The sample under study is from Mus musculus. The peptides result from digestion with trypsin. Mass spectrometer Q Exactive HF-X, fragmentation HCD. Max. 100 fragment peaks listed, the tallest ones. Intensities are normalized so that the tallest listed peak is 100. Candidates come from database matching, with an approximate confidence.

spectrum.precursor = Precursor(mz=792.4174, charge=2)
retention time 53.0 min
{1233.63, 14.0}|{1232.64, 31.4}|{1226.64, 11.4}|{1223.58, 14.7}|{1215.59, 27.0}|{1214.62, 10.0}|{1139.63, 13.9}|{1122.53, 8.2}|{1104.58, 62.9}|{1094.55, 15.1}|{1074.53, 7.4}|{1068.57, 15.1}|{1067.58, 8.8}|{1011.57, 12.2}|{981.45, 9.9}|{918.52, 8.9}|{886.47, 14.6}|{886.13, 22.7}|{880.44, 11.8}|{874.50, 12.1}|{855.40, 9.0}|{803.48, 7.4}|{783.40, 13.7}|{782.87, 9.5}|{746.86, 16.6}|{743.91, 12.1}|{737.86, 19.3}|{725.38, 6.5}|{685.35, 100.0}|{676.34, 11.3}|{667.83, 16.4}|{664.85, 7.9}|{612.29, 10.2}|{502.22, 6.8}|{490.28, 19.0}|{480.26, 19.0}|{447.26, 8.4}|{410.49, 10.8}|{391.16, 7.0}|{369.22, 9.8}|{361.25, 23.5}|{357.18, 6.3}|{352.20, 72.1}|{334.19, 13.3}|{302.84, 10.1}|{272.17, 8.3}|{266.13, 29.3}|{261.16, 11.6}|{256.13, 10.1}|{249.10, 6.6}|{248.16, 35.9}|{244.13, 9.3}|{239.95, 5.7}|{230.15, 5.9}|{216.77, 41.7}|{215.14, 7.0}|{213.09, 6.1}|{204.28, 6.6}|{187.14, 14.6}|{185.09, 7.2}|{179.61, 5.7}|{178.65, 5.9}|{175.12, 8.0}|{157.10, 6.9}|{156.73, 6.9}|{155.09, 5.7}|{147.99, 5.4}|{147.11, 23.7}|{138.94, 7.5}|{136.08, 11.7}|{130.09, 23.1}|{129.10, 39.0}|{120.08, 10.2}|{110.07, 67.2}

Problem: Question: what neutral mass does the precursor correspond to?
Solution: With 1.00728 as the proton mass, (m/z − 1.00728) × 2 = 1582.820 Da.

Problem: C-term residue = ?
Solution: K, that is, lysine.

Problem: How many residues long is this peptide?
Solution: It contains 14 residues.

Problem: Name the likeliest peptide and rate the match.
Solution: TLHQGEDSLLELTK (near certain)

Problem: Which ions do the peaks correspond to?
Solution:
mz,ion
110.07,immonium H
129.10,y1-H2O
130.09,y1-NH3
147.11,y1
187.14,a2
215.14,b2
230.15,y2-H2O
248.16,y2
266.13,HQ internal
334.19,b3-H2O
352.20,b3
361.25,y3
480.26,b4
490.28,y4
612.29,b11^2+
676.34,y12-H2O^2+
685.35,y12^2+
783.40,precursor-H2O^2+
803.48,y7
918.52,y8
981.45,b9
1094.55,b10
1104.58,y10
1214.62,y11-H2O
1215.59,y11-NH3
1223.58,b11
1232.64,y11

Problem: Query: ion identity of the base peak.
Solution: The ion y12^2+ gives the peak at m/z 685.35; it corresponds to the last 12 residues (HQGEDSLLELTK), charge 2+.

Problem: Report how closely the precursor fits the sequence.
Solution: Compared with the calculated m/z (792.4174), the error amounts to 0.0 ppm.